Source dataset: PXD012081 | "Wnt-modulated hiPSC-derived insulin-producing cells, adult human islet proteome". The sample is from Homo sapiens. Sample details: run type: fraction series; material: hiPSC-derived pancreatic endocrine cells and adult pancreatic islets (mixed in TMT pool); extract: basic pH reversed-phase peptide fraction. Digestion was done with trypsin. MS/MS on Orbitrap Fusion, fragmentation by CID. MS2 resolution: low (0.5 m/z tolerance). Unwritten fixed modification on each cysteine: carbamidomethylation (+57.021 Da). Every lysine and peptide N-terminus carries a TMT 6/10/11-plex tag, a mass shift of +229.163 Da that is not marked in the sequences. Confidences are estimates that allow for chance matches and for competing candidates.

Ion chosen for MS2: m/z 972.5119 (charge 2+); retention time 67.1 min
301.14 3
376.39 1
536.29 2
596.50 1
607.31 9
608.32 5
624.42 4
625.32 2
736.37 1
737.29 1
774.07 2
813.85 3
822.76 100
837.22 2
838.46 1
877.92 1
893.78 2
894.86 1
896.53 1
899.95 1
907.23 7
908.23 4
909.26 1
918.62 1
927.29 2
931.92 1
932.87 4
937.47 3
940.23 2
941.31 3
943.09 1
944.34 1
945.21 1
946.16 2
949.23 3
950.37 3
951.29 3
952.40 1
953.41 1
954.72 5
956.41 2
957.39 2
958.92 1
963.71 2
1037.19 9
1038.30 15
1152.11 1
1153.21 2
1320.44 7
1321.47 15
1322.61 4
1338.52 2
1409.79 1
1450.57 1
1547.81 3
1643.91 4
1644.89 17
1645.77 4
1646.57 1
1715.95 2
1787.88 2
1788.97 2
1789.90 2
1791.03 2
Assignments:
b1: 301.14
y3: 607.31
b4: 624.42
b4 13C: 625.32
y13++: 822.76
y5: 837.22
b7: 907.23
b7 13C: 908.23
y6: 950.37
y7: 1037.19
y10: 1320.44
y13: 1643.91
Putative peptide: APPEPADSLTEACK (very strong)
Modified residues: only the fixed ones; Chemical formula: C78[13C]8H140N18[15N]2O28S; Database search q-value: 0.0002; Organism: Homo sapiens; Neutral mass: 1943.009 Da